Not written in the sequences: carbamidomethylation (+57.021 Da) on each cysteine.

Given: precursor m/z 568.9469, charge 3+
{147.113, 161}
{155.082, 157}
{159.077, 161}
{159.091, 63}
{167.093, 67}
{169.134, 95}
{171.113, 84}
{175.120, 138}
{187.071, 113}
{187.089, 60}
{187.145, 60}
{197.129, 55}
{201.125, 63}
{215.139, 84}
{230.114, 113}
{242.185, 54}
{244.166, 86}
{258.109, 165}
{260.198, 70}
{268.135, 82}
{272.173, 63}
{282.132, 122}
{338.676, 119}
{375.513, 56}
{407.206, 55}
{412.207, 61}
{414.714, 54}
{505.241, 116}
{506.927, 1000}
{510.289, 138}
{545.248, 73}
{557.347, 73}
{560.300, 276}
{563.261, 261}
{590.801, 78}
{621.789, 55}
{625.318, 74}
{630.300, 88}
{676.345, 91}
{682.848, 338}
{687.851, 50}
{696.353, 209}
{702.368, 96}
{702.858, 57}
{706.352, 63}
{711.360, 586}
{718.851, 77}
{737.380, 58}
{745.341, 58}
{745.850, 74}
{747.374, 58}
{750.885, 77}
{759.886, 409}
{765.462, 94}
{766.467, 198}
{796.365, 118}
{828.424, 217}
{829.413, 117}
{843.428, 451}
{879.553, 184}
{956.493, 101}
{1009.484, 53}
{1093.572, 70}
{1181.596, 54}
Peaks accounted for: 147.113 -> y_1, 155.082 -> PG internal, 159.077 -> a_2, 187.071 -> b_2, 201.125 -> SL internal, 242.185 -> y_2-H2O, 260.198 -> y_2, 505.241 -> b_10^2, 506.927 -> y_14^3, 510.289 -> y_4, 563.261 -> prec-NH3^3, 590.801 -> y_10^2, 625.318 -> y_5, 682.848 -> y_12^2, 696.353 -> y_6, 711.360 -> y_13^2, 750.885 -> y_14-H2O^2, 759.886 -> y_14^2, 843.428 -> y_7, 956.493 -> y_8, 1009.484 -> b_10, 1093.572 -> y_9
Best hit: ADPGPSSHIFADYSLK 0.99
Modifications: none | Neutral mass: 1703.819 Da | Residues whose order the peaks leave open: A1-D2, P5-S6, Y13-S14

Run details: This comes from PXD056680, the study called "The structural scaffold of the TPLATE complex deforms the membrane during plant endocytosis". Material from Arabidopsis thaliana was analysed. Digest: trypsin.